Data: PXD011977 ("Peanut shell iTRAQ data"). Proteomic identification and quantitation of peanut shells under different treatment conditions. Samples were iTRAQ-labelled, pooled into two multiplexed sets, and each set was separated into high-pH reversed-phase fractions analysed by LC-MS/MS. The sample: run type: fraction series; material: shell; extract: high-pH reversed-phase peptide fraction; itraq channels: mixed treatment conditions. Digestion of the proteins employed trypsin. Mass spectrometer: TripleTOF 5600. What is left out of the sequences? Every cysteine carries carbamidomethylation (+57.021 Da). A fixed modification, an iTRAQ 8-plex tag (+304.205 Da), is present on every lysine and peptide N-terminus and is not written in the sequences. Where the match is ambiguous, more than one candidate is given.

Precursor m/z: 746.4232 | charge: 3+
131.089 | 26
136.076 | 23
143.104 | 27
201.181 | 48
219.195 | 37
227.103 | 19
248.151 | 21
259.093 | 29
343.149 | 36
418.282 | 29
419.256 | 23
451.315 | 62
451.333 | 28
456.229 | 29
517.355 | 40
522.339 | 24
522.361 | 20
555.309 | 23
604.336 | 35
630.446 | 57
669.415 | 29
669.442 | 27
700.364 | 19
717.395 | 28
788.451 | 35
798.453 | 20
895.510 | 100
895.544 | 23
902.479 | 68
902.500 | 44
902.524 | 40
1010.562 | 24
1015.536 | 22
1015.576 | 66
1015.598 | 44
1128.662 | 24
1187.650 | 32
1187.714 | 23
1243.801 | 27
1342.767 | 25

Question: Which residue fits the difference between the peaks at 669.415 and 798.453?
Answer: The gap comes to 129.038. The residue that fits is glutamate (E), residue mass 129.043.

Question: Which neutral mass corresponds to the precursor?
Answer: 2236.248 Da, i.e. (m/z − 1.00728) × 3.

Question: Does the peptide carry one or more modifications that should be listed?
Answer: No modification to report.

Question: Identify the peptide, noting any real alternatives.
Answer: NANLANLLVDPEFAK
Estimated probability: 0.99

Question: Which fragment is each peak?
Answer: 419.256 [b1]; 451.315 [y1]; 522.361 [y2]; 555.309 [y7^2+]; 604.336 [b3]; 669.415 [y3]; 788.451 [b5]; 798.453 [y4]; 895.510 [y5]; 902.500 [b6]; 1010.562 [y6]; 1015.576 [b7]; 1128.662 [b8]; 1342.767 [b10]

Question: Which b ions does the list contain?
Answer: b1, b3, b5, b6, b7, b8 and b10.

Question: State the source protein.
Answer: 6-phosphogluconate dehydrogenase, decarboxylating (Ahy_A10g047332, A0A445B2A8), residues 407 to 421; the same sequence is also encoded elsewhere (other genes: 1).